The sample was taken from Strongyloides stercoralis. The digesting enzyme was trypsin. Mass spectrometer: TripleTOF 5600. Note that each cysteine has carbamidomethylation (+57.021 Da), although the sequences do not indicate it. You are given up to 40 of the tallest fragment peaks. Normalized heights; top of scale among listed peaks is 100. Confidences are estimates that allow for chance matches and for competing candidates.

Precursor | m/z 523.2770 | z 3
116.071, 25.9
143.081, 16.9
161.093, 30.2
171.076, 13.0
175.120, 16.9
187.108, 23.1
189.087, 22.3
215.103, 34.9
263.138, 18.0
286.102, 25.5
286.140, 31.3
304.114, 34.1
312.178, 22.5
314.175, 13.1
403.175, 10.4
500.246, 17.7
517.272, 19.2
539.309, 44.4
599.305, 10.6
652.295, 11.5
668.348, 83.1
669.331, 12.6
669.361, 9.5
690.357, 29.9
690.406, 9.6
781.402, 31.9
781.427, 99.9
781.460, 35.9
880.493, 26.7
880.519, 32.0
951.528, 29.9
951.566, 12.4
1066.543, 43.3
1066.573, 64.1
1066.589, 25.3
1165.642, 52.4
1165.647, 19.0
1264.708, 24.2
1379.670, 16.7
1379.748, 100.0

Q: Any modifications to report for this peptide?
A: The answer is no.

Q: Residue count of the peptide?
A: The peptide has 14 residues.

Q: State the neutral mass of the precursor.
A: Evaluating 3 × (m/z − 1.00728) gives 1566.809 Da.

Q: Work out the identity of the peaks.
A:
- 1379.748: y12
- 781.427: y6
- 668.348: y5
- 1066.573: y9
- 1165.642: y10
- 539.309: y4
- 215.103: int. DV
- 304.114: b3
- 286.140: int. VDA
- 161.093: a2
- 690.357: y12++
- 951.528: y8
- 880.493: y7
- 286.102: b3-H2O
- 1264.708: y11
- 187.108: int. DV-CO
- 312.178: y2
- 189.087: b2
- 517.272: parent-H2O+++
- 175.120: y1
- 171.076: b2-H2O
- 403.175: b4

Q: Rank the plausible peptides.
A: STDVVDAVIENIHR
How sure: 0.99

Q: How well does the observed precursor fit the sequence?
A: The theoretical value, m/z 523.2740, yields a relative error of +5.7 ppm.